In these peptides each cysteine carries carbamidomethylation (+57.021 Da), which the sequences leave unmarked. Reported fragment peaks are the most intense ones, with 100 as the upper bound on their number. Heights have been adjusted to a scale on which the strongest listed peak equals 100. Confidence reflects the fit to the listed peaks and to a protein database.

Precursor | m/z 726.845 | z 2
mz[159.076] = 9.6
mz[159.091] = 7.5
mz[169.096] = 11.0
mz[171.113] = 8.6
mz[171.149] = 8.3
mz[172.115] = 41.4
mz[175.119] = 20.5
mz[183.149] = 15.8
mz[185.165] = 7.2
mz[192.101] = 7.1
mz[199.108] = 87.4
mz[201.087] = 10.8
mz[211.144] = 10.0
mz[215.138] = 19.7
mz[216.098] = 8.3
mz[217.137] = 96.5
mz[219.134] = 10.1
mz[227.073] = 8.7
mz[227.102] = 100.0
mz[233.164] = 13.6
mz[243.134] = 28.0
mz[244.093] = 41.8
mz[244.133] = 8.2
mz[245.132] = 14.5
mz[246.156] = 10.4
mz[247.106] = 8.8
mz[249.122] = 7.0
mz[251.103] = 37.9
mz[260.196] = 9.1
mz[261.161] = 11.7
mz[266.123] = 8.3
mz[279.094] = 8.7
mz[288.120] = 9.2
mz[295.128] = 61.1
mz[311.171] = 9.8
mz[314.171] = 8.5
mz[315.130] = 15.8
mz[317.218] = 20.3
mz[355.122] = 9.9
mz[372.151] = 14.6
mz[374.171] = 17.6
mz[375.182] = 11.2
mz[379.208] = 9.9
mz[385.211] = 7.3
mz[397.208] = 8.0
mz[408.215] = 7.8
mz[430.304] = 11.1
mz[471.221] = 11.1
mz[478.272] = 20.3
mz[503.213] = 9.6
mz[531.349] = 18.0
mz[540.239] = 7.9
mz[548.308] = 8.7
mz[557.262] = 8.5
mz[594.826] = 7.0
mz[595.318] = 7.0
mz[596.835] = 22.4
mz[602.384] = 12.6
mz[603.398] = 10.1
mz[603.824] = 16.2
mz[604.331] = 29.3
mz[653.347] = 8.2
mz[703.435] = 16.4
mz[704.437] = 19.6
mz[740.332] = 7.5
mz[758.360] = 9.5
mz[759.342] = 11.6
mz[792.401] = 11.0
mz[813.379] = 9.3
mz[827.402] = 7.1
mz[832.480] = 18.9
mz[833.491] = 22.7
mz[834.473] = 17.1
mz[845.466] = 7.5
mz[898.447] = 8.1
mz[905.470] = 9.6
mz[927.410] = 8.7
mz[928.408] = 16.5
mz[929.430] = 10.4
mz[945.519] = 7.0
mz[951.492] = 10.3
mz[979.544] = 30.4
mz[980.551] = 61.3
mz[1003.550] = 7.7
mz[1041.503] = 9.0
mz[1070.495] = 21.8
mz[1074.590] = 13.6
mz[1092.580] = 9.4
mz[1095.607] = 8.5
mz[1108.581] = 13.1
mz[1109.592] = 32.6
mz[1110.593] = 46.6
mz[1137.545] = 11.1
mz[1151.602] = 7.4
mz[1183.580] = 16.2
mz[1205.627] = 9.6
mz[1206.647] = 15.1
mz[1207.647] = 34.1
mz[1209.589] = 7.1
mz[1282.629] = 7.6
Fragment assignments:
216.098 → a2
244.093 → b2
295.128 → y2
315.130 → b3
355.122 → b4-NH3
372.151 → b4
408.215 → y3
471.221 → b5
540.239 → b6-H2O
758.360 → b8
827.402 → b9-H2O
1209.589 → y12
Best match: DQAGVSLSSAELFE, probability 0.90
Intensity explained: 12%
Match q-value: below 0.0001
Taxon: Cupriavidus metallidurans
Observed mass: 1451.675 Da
Probably co-isolated: MLPEFETATLGLK [z=2] - b2 245.132, y2 260.196, y3 317.218, y4 430.304, y5 531.349, y6 602.384, y7 703.435, y8 832.480, y9 979.544, y10 1108.581

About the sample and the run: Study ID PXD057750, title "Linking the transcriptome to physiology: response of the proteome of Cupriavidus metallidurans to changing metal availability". The biological source of the sample is Cupriavidus metallidurans CH34. Sample conditions: medium: Tris-buffered mineral salt medium with sodium gluconate. Digestion enzyme: trypsin. Measured on Orbitrap Exploris 480 (HCD).